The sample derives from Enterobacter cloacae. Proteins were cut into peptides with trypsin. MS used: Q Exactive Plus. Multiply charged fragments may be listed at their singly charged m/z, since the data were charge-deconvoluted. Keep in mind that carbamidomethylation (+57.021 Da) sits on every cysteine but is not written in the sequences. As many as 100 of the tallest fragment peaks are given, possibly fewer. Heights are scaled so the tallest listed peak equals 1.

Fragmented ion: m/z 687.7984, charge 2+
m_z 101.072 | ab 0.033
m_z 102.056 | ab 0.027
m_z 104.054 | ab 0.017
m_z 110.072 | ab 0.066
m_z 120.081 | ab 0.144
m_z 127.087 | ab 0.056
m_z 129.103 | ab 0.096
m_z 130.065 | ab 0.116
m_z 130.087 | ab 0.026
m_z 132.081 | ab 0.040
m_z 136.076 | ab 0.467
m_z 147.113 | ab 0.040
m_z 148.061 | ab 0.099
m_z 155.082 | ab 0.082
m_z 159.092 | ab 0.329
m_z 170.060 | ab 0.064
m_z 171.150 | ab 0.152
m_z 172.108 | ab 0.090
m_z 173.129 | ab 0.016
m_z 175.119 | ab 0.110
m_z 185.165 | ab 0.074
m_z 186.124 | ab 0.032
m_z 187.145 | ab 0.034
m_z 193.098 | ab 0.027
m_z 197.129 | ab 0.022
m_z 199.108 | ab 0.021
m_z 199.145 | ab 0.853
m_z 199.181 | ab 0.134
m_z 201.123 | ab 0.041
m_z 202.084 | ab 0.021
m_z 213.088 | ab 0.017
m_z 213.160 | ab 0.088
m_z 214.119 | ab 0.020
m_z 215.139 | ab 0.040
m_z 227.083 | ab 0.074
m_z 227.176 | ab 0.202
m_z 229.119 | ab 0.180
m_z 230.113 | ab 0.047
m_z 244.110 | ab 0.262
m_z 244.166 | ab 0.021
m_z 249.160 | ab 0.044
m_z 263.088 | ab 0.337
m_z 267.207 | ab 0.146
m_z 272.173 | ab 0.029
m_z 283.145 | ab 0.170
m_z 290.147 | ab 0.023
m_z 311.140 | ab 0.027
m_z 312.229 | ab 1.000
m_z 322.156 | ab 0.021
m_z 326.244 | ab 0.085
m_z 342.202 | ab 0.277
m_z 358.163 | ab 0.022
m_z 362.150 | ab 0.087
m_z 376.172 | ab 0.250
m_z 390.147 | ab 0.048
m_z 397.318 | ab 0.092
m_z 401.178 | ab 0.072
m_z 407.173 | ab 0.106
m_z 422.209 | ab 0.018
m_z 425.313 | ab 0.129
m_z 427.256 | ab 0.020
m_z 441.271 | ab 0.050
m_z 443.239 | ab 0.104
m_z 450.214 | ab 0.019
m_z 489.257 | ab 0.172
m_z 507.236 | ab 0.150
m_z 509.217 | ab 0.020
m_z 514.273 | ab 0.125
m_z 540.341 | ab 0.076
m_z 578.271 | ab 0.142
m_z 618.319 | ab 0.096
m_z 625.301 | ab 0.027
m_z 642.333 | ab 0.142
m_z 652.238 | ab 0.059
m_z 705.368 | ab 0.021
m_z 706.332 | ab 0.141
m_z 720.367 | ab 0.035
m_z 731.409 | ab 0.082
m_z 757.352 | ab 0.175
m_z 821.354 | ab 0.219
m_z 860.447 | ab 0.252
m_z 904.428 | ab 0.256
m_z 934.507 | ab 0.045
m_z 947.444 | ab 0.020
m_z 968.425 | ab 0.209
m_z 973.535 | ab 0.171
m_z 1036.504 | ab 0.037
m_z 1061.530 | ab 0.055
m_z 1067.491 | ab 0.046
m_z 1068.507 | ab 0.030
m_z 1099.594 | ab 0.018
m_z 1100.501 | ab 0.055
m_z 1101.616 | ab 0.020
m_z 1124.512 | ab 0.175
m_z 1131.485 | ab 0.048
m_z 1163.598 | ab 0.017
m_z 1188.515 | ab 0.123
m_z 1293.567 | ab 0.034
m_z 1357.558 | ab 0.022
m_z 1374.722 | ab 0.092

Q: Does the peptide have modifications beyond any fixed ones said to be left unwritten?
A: Yes, namely oxidation on M10.

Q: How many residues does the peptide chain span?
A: Length: 11 residues.

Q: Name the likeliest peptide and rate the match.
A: WGYFDQAGQM[+15.9949]R - 99%

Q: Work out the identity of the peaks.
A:
m/z 101.072: Imm-Q
m/z 104.054: Imm-M
m/z 120.081: Imm-F
m/z 136.076: Imm-Y
m/z 159.092: Imm-W
m/z 175.119: y1
m/z 244.110: b2
m/z 322.156: y2
m/z 407.173: b3
m/z 443.239: y4-CH4SO
m/z 450.214: y3
m/z 507.236: y4
m/z 514.273: y5-CH4SO
m/z 578.271: y5
m/z 642.333: y6-CH4SO
m/z 706.332: y6
m/z 821.354: y7
m/z 904.428: y8-CH4SO
m/z 968.425: y8
m/z 1067.491: y9-CH4SO
m/z 1124.512: y10-CH4SO
m/z 1131.485: y9
m/z 1188.515: y10

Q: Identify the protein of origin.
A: Glucose-6-phosphate 1-dehydrogenase (zwf, A0A144H1I3), residues 223 to 233; the same sequence is also encoded elsewhere (other genes: 1).

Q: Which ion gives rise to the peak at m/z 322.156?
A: Ion: y2. m/z: 322.156. Corresponds to the last 2 residues (MR), charge 1+.